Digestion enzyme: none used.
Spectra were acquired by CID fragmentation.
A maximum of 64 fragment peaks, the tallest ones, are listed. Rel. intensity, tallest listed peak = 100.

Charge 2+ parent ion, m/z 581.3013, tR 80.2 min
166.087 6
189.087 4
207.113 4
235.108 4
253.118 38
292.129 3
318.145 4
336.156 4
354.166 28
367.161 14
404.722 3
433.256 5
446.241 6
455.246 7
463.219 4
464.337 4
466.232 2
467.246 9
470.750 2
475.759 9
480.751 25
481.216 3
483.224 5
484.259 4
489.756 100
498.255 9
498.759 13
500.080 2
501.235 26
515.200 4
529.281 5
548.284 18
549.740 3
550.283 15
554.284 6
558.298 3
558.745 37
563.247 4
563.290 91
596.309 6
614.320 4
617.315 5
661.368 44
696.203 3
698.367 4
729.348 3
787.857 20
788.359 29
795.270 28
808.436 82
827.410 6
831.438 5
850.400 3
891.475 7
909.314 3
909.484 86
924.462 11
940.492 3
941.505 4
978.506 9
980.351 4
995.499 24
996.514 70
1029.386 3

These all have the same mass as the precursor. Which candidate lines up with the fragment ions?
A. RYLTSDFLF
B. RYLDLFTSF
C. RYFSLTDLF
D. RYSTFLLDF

B: RYLDLFTSF. Match counts for b and y ions: 5 for A, 15 for B, 4 for C and 3 for D.

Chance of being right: 0.99
Explained peaks:
mz,ion
489.76,b8-H2O 2+
909.48,b7
808.44,b6
996.51,b8
661.37,b5
253.12,y2
354.17,y3
501.24,y4
548.28,b4
498.76,b8 2+
978.51,b8-H2O
891.48,b7-H2O
455.25,b7 2+
596.31,y5-H2O
446.24,b7-H2O 2+
166.09,y1
483.22,y4-H2O
433.26,b3
189.09,int. TS
336.16,y3-H2O
235.11,y2-H2O
614.32,y5
729.35,y6
404.72,b6 2+